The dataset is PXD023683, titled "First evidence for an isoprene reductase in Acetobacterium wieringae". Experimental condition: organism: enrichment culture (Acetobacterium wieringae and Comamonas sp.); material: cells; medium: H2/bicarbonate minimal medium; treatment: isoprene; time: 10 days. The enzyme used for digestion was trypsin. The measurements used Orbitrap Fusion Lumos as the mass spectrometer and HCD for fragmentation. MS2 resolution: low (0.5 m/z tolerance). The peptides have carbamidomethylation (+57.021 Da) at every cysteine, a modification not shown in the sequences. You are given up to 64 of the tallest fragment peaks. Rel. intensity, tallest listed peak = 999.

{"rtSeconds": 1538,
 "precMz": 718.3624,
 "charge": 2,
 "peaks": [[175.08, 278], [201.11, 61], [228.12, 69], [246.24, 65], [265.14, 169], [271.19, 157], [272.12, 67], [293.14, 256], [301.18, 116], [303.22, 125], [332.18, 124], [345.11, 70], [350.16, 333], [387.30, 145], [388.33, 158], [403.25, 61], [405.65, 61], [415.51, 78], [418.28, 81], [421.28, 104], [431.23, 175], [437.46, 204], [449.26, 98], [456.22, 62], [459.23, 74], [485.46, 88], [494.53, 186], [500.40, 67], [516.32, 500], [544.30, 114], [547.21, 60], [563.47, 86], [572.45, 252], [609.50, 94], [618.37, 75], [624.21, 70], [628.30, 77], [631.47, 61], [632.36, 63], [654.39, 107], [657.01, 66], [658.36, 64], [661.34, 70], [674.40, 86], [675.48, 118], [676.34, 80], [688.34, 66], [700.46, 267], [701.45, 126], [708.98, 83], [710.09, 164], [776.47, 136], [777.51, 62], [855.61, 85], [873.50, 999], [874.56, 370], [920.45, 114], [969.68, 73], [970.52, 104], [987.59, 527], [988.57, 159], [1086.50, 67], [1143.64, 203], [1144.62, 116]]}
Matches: {"YEGVNPTGSIKDR": "99%"}
PTMs: none | Formula: C61H98N18O22 | Monoisotopic mass: 1434.7103 Da | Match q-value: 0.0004 | Precursor neutral mass: 1434.710 Da | Order not shown by the fragments: Y1-E2, S9-I10, K11-D12
Assignments:
- 175.08: y1
- 265.14: a2
- 293.14: b2
- 332.18: b3-H2O
- 350.16: b3
- 418.28: y3
- 421.28: a4
- 431.23: b4-H2O
- 437.46: y8(2+)
- 449.26: b4
- 485.46: y9-H2O(2+)
- 494.53: y9(2+)
- 572.45: y11(2+)
- 618.37: y5
- 631.47: b12(2+)
- 632.36: a6
- 658.36: y6-NH3
- 675.48: y6
- 776.47: y7
- 777.51: y7 iso1
- 873.50: y8
- 874.56: y8 iso1
- 969.68: y9-H2O
- 970.52: y9-NH3
- 987.59: y9
- 988.57: y9 iso1
- 1086.50: y10
- 1143.64: y11
- 1144.62: y11 iso1